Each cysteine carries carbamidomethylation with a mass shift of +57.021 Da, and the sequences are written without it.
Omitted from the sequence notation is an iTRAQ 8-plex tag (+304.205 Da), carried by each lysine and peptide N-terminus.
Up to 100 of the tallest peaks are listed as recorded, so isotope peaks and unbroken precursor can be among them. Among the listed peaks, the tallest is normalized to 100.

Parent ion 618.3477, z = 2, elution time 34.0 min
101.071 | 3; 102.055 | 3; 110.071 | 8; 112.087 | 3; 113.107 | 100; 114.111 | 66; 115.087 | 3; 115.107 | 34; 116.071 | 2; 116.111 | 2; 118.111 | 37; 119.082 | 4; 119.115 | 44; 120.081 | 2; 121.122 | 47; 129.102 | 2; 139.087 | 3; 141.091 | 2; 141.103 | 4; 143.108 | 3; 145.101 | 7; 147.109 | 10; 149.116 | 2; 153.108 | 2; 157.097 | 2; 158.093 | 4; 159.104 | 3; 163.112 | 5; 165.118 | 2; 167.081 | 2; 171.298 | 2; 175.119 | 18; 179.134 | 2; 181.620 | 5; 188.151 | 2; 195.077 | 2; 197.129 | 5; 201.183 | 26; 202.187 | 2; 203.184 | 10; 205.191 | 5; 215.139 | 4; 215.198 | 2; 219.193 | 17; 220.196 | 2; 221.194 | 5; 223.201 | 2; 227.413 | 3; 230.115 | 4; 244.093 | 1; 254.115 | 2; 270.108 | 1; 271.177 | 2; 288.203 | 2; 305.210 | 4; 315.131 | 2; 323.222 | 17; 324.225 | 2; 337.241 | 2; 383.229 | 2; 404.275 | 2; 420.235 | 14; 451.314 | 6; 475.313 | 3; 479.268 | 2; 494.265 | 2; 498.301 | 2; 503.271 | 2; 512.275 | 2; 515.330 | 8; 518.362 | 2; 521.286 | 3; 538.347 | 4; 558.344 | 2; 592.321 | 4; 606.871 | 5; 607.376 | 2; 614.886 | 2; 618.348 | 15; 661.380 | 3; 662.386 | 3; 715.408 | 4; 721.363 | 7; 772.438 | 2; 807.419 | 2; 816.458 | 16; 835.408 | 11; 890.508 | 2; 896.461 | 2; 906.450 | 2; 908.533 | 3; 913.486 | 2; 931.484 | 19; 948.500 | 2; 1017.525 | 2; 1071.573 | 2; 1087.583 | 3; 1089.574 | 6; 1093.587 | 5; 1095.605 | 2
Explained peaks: 175.119 y1 +R, 288.203 y2 +L, 515.330 y4 +NL, 715.408 y6 +AE, 521.286 b2 +TD, 592.321 b3 +A, 721.363 b4 +E, 835.408 b5 +N, 948.500 b6 +L, 158.093 y1-NH3, 271.177 y2-NH3, 498.301 y4-NH3, 503.271 b2-H2O, 807.419 a5, 618.348 p 2+, 315.131 int(AEN), 102.055 immonium E, 112.087 immonium R-NH3, 305.210 tag ion, 113.107 reporter, 114.111 reporter, 115.107 reporter, 116.111 reporter, 118.111 reporter, 119.115 reporter, 121.122 reporter
Candidate: TDAENLLR 80%; else DTAENLLR 15%
The peaks leave doubt about the order of one residue pair.
Neutral mass: 1234.681 Da

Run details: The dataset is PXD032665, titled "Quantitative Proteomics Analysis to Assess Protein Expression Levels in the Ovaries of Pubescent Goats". The sample analysed here came from Capra hircus. Sample conditions: strain: Anhui white goat; material: ovary; itraq mix: prepubertal and pubertal ovaries. enzyme=trypsin. For these measurements the instrument was Q Exactive HF.